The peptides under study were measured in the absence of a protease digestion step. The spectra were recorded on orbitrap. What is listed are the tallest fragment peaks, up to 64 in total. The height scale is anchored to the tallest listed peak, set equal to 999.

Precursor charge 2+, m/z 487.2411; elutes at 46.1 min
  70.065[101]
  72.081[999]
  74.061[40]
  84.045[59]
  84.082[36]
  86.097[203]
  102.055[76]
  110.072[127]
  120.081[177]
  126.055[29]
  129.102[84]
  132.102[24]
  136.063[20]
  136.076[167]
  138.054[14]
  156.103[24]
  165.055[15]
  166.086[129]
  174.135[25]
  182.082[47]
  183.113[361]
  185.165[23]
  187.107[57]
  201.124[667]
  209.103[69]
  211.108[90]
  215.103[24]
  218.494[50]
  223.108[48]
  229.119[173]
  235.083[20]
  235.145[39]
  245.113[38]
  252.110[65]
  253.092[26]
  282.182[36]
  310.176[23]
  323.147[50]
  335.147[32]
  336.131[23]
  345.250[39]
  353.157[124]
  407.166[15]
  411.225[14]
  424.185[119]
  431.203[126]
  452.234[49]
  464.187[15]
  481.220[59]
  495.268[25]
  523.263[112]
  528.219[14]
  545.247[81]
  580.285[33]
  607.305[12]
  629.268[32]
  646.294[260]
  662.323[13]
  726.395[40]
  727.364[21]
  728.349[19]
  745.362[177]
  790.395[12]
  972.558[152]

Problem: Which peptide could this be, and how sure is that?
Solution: EVVTNHAGF
Confidence in the match: very strong

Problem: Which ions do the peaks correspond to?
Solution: 72.081 [immonium V], 201.124 [a2], 646.294 [y6], 745.362 [y7], 120.081 [immonium F], 229.119 [b2], 166.086 [y1], 110.072 [immonium H], 431.203 [y4], 353.157 [internal TNH], 211.108 [b2-H2O], 545.247 [y5], 102.055 [a1], 209.103 [internal HA], 252.110 [internal NH], 84.045 [immonium E-H2O], 323.147 [internal NHA], 223.108 [y2], 74.061 [immonium T], 335.147 [internal TNH-H2O], 629.268 [y6-NH3], 310.176 [b3-H2O], 411.225 [b4-H2O], 528.219 [y5-NH3], 662.323 [b6-H2O]

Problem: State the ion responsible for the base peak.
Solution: The m/z 72.081 peak is immonium V, meaning the immonium ion of valine.